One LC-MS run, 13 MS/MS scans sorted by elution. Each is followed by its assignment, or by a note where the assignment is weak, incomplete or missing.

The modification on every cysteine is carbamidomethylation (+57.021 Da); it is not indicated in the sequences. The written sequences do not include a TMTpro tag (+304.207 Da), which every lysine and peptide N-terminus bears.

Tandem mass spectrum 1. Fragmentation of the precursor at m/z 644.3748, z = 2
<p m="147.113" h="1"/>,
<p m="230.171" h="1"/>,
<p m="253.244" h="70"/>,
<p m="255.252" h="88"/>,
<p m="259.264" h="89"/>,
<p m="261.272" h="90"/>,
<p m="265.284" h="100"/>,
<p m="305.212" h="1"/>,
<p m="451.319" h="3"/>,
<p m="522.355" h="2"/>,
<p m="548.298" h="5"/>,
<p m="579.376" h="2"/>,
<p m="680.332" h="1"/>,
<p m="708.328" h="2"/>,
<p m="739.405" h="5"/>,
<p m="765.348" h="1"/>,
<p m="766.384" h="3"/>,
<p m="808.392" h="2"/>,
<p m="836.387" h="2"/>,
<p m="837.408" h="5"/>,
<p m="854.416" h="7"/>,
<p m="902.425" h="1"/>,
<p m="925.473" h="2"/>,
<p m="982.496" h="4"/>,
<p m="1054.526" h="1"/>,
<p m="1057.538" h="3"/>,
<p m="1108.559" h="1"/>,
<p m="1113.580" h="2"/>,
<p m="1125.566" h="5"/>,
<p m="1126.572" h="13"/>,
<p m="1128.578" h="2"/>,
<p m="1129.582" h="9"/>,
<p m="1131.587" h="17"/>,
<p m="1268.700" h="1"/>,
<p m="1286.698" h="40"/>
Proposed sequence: SSSEAAK (0.30) / STGTDAK (0.30)
What each peak is (first sequence): {"451.319": "y(1)", "522.355": "y(2)", "766.384": "b(5)", "548.298": "b(3)-18", "305.212": "intact tag"}
Another precursor seems to contribute: GADCGAK [z=2] - y(3) 579.376, b(4) 708.328, y(4) 739.405, b(5) 765.348, b(6) 836.387, y(6) 925.473

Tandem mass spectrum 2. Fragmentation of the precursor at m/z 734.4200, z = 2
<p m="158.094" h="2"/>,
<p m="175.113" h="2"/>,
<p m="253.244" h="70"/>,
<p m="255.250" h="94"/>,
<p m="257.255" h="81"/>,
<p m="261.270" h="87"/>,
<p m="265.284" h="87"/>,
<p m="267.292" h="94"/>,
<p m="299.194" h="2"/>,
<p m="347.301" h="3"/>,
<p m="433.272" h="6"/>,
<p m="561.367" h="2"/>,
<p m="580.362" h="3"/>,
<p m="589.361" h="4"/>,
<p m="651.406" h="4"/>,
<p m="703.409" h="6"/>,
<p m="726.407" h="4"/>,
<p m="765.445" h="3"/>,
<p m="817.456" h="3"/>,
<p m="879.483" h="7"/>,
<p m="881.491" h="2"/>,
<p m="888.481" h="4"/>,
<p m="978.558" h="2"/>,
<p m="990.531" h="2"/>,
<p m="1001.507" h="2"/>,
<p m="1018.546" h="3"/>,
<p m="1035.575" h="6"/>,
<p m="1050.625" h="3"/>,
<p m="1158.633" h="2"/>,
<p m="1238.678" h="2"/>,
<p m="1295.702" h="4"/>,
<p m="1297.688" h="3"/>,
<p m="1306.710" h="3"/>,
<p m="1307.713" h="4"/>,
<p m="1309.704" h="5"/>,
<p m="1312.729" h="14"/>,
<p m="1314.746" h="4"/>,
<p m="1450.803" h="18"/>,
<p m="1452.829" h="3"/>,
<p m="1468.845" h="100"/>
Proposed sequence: QGVNNAEK (0.90)
Calculated monoisotopic mass: 1466.8338 Da
Error: -5.7 ppm
Explained intensity: 7%
Cleavages seen: 6 of 7
What each peak is: {"580.362": "y(2)", "651.406": "y(3)", "765.445": "y(4)", "879.483": "y(5)", "978.558": "y(6)", "1035.575": "y(7)", "433.272": "b(1)", "589.361": "b(3)", "703.409": "b(4)", "817.456": "b(5)", "888.481": "b(6)", "1018.546": "y(7)-17", "561.367": "a(3)"}

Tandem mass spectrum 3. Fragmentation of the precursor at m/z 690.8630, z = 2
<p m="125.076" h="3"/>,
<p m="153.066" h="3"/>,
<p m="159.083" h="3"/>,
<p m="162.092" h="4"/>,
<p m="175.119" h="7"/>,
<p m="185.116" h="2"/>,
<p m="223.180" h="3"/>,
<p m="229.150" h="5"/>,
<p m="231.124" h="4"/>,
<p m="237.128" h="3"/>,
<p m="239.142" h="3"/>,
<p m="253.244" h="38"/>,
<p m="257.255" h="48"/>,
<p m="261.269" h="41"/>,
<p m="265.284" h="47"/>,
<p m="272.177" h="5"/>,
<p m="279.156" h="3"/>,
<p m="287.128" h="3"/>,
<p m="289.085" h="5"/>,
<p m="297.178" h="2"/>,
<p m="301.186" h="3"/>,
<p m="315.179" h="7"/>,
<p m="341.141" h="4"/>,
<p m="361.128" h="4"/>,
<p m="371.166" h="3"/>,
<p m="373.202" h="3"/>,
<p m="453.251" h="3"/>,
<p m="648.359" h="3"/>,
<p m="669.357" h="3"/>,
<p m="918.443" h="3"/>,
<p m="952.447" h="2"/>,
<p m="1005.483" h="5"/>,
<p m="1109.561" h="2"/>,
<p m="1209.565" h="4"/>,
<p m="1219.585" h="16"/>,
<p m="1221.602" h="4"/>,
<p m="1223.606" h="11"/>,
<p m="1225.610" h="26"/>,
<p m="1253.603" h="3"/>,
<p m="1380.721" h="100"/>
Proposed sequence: ASGQSCTLPR (0.90)
Calculated monoisotopic mass: 1379.7152 Da
Error: -2.7 ppm
Explained intensity: 28%
Cleavages seen: 5 of 9
What each peak is: {"175.119": "y(1)", "272.177": "y(2)", "918.443": "y(8)", "1005.483": "y(9)", "648.359": "b(4)", "1109.561": "b(8)", "1380.721": "p"}

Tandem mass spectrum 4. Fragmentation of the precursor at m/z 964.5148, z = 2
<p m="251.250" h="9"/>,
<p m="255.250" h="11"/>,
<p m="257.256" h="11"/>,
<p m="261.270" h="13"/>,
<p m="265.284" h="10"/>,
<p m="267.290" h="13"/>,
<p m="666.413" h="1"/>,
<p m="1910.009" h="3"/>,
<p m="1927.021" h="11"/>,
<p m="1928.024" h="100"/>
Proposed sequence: PGSGSSEEQVSGAK (0.60)
What each peak is: {"666.413": "y(4)", "1928.024": "p"}

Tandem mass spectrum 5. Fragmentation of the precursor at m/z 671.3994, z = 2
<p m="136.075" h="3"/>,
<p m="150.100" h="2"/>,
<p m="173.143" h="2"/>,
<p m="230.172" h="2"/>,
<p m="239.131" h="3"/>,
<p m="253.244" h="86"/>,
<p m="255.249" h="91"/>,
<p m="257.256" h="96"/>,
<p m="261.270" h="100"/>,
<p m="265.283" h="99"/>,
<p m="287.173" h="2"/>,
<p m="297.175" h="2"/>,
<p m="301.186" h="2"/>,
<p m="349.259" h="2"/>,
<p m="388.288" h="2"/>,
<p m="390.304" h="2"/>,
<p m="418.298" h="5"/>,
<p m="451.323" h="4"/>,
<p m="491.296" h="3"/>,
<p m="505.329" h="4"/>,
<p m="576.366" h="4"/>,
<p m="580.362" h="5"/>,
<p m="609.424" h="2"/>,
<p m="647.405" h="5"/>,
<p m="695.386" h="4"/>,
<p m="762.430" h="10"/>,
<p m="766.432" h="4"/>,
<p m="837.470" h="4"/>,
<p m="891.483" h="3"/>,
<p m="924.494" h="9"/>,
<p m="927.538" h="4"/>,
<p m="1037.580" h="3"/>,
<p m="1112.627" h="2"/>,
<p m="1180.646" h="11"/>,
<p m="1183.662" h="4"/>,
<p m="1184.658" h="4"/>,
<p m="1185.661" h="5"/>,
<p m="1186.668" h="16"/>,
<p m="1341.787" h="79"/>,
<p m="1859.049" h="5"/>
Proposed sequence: LSAADEK (0.90)
Calculated monoisotopic mass: 1340.7797 Da
Error: +3.4 ppm
Explained intensity: 20%
Cleavages seen: 6 of 6
What each peak is: {"451.323": "y(1)", "580.362": "y(2)", "695.386": "y(3)", "766.432": "y(4)", "837.470": "y(5)", "924.494": "y(6)", "418.298": "b(1)", "505.329": "b(2)", "576.366": "b(3)", "647.405": "b(4)", "762.430": "b(5)", "891.483": "b(6)", "390.304": "a(1)", "1341.787": "p"}

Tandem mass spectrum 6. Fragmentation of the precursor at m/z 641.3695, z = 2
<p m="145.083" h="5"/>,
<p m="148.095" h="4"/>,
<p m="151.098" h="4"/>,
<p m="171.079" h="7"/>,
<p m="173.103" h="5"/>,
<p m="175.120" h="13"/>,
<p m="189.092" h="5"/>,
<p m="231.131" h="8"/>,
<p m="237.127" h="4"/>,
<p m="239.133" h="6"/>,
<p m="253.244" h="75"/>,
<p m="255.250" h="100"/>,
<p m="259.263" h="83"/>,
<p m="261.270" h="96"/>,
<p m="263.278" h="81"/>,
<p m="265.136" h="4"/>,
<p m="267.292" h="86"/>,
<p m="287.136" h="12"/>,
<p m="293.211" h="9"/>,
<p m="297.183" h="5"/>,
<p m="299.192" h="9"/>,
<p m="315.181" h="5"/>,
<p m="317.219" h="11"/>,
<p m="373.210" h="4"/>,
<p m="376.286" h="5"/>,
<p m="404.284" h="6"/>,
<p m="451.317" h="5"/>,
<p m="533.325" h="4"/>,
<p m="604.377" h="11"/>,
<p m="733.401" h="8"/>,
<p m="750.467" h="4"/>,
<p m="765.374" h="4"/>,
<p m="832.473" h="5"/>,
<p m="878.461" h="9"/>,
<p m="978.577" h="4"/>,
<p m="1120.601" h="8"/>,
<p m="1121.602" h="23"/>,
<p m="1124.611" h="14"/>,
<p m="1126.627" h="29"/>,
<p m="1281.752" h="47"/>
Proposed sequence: VISVSTSER (0.90)
Calculated monoisotopic mass: 1280.7261 Da
Error: -1.3 ppm
Explained intensity: 6%
Cleavages seen: 4 of 8
What each peak is: {"175.120": "y(1)", "765.374": "y(7)", "878.461": "y(8)", "404.284": "b(1)", "978.577": "b(7)", "287.136": "y(2)-17", "376.286": "a(1)"}

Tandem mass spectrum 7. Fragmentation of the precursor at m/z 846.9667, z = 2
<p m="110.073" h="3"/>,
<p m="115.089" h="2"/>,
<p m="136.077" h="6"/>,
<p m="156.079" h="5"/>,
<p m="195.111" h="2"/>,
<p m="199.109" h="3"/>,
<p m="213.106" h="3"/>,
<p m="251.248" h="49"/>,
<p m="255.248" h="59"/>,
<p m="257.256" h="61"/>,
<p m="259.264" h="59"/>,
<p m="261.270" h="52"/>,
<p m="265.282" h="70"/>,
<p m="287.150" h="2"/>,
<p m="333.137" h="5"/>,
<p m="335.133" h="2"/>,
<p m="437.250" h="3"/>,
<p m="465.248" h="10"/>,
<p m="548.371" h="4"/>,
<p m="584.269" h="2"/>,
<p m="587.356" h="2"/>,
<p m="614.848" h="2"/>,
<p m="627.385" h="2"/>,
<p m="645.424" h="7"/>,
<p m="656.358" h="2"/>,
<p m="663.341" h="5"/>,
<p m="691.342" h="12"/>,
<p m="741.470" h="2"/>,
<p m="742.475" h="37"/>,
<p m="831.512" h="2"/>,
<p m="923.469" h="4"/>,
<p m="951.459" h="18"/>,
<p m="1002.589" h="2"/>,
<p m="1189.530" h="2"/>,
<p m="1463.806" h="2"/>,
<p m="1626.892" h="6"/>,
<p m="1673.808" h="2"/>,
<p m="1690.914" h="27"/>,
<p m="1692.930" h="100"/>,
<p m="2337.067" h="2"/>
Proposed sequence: CPEPYPPPK (0.99)
Calculated monoisotopic mass: 1691.9202 Da
Error: -0.8 ppm
Explained intensity: 32%
Cleavages seen: 5 of 8
Source protein: Small proline-rich protein 2H isoform X2 (LOC100754646, A0A9J7F751)
Location: 32-40
What each peak is: {"548.371": "y(2)", "645.424": "y(3)", "742.475": "y(4)", "1002.589": "y(6)", "614.848": "y(8)^2+", "465.248": "b(1)", "691.342": "b(3)", "951.459": "b(5)", "437.250": "a(1)", "663.341": "a(3)", "1692.930": "p", "136.077": "imm(Y)"}

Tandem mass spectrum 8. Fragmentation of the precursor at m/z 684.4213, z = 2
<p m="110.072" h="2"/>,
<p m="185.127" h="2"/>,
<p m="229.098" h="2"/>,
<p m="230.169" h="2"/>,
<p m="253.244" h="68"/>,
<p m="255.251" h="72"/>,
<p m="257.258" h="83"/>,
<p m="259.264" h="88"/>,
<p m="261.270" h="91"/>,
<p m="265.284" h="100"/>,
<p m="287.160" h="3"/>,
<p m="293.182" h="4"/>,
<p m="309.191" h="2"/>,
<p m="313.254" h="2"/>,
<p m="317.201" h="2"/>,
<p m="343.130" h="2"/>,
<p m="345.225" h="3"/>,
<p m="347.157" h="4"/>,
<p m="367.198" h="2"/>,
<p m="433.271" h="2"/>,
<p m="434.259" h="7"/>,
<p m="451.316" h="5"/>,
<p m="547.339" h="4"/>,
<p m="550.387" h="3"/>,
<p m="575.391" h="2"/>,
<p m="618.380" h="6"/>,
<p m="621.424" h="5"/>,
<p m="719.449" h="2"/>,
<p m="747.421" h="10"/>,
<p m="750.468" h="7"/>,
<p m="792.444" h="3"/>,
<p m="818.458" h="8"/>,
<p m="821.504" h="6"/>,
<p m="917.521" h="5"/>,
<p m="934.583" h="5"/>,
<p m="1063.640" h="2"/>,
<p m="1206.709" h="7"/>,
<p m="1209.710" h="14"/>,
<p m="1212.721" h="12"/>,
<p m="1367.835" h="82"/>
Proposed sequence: EIAEAVK (0.55) / ELAEAVK (0.35)
What each peak is (first sequence): {"451.316": "y(1)", "550.387": "y(2)", "621.424": "y(3)", "750.468": "y(4)", "821.504": "y(5)", "934.583": "y(6)", "434.259": "b(1)", "547.339": "b(2)", "618.380": "b(3)", "747.421": "b(4)", "818.458": "b(5)", "917.521": "b(6)", "1367.835": "p"}

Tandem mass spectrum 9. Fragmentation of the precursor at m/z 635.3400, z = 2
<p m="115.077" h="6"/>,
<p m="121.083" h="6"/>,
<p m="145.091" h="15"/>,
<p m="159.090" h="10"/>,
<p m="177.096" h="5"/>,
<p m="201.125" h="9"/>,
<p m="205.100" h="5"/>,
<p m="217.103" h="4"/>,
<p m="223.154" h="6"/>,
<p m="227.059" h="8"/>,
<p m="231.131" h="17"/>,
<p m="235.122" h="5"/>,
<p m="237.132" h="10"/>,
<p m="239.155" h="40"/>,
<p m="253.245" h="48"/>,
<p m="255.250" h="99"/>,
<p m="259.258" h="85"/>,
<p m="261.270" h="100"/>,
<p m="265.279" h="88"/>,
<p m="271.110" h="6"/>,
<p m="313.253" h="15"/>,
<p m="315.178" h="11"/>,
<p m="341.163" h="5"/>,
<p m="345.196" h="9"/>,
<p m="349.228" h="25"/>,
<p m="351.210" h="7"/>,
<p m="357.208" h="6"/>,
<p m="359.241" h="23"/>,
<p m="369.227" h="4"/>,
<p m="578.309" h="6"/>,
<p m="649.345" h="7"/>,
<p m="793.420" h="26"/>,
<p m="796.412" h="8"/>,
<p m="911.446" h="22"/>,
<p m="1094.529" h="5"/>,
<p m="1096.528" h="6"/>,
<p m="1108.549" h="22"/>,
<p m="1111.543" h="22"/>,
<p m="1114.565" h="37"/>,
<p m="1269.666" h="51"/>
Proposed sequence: GDTAFDLAR (0.90)
Calculated monoisotopic mass: 1268.6686 Da
Error: -2.4 ppm
Explained intensity: 16%
Cleavages seen: 5 of 8
Source protein: Cyclin-dependent kinase 4 inhibitor C (Cdkn2c, G3GVX9)
Location: 137-145
What each peak is: {"359.241": "y(3)", "793.420": "y(7)", "578.309": "b(3)", "649.345": "b(4)", "796.412": "b(5)", "911.446": "b(6)", "1269.666": "p"}

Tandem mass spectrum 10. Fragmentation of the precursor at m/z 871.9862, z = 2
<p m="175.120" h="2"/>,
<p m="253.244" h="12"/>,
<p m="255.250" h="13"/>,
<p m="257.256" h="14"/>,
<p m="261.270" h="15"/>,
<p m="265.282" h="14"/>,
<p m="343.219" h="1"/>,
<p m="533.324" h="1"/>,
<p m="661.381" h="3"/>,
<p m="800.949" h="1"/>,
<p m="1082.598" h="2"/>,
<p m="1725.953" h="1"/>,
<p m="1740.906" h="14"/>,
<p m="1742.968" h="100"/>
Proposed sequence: LDGAPGQAVGEVVAR (0.60)
What each peak is: {"175.120": "y(1)", "1082.598": "y(11)", "533.324": "b(2)", "661.381": "b(4)", "1742.968": "p"}

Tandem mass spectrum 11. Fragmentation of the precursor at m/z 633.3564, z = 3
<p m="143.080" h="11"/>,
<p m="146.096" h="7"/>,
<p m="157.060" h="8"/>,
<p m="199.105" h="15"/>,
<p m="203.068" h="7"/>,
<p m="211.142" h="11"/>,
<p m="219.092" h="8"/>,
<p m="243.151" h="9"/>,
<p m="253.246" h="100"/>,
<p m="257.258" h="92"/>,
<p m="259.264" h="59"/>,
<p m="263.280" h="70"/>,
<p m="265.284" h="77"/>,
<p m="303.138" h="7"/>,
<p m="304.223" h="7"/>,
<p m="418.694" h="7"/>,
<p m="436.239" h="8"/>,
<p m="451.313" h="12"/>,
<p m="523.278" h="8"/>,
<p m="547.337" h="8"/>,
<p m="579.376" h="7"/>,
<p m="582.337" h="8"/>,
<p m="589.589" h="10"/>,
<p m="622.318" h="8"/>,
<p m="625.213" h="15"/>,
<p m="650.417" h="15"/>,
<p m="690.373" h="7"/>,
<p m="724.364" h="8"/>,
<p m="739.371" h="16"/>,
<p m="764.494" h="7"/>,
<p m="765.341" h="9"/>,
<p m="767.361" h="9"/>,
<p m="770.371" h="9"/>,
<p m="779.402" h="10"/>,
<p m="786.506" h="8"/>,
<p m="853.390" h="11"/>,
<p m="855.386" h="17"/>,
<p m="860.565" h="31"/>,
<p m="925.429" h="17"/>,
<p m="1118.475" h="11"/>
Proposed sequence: MSDESALPLAQK (0.90)
Calculated monoisotopic mass: 1897.0476 Da
Error: -0.1 ppm
Explained intensity: 13%
Cleavages seen: 7 of 11
What each peak is: {"451.313": "y(1)", "579.376": "y(2)", "650.417": "y(3)", "860.565": "y(5)", "523.278": "b(2)", "767.361": "b(4)", "925.429": "b(6)"}

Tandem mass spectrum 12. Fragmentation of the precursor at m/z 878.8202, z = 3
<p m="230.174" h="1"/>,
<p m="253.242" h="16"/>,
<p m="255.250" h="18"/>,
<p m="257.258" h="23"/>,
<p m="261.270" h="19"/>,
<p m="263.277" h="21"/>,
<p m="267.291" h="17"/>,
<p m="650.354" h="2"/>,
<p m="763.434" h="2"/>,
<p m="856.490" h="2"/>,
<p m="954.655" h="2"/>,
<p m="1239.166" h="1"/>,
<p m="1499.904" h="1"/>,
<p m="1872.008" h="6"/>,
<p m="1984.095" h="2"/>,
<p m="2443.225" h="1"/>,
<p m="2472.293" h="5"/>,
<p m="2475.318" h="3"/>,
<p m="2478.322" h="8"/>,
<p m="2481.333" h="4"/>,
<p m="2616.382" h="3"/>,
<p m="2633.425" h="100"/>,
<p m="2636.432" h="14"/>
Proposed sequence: DVMICPDTSLEDAKK (0.90)
Calculated monoisotopic mass: 2633.4226 Da
Error: +6.1 ppm
Explained intensity: 5%
Cleavages seen: 5 of 14
Source protein: protein deglycase (Park7, G3IEU2)
Location: 49-63
What each peak is: {"954.655": "y(3)", "1499.904": "y(8)", "856.490": "y(10)^2+", "1872.008": "y(11)", "650.354": "b(3)", "763.434": "b(4)"}

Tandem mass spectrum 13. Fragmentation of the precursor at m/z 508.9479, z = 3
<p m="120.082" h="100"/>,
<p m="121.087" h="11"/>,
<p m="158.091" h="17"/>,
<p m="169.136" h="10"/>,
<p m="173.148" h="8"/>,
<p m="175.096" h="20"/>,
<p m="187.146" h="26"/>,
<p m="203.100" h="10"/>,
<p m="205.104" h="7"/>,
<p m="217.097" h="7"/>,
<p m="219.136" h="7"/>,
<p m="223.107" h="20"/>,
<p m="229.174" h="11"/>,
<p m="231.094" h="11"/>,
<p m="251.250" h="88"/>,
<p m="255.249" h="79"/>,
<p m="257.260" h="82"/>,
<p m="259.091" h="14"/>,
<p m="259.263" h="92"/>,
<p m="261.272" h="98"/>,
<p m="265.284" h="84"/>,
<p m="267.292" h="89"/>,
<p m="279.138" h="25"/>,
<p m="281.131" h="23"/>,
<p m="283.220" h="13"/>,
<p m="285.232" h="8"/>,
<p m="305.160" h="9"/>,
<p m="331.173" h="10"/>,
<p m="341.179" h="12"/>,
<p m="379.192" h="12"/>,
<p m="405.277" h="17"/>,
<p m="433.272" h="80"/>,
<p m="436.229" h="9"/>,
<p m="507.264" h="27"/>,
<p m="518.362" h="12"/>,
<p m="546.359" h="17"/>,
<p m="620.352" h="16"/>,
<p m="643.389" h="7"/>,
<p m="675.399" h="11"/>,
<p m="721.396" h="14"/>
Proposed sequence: QIEETLANFR (0.99)
Calculated monoisotopic mass: 1523.8268 Da
Error: -3.3 ppm
Explained intensity: 28%
Cleavages seen: 7 of 9
What each peak is: {"436.229": "y(3)", "507.264": "y(4)", "620.352": "y(5)", "721.396": "y(6)", "433.272": "b(1)", "546.359": "b(2)", "675.399": "b(3)", "158.091": "y(1)-17", "305.160": "y(2)-17", "405.277": "a(1)", "518.362": "a(2)", "120.082": "imm(F)", "121.087": "imm(F) isotope"}

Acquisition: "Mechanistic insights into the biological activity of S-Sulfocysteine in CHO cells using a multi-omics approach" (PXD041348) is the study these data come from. Biological source: Cricetulus griseus. Enzyme: trypsin. Spectra from timsTOF Pro.